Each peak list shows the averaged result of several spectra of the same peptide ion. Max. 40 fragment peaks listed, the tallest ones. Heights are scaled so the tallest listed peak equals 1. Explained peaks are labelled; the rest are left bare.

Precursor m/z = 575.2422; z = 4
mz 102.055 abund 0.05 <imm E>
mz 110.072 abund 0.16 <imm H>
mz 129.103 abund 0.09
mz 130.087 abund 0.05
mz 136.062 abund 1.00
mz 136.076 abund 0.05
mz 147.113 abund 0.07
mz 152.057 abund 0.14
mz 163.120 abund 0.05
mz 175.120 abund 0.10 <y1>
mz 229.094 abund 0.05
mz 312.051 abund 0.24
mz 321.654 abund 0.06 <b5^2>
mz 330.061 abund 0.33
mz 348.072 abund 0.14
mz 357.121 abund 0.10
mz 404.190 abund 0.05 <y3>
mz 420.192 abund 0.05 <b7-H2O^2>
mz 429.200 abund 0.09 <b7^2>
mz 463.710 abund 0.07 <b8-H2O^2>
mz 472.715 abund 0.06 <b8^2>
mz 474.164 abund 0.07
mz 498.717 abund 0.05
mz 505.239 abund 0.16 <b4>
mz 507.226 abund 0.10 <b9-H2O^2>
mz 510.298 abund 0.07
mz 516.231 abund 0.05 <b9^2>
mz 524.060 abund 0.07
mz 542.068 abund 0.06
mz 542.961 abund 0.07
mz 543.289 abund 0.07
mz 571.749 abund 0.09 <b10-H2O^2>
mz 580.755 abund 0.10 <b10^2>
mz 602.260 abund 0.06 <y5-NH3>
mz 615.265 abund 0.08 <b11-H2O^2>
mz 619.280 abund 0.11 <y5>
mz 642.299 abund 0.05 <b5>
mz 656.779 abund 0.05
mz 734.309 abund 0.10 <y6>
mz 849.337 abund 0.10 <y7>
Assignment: (itraq4)-SGTDHTNSSESTTDDNTNDR
Probability correct: 99%
Other candidates: none in contention
Explained intensity: 37%; Backbone bonds with an ion: 11 of 19; Species: Plasmodium falciparum

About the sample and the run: This one is from Plasmodium falciparum. The data were collected using HCD fragmentation.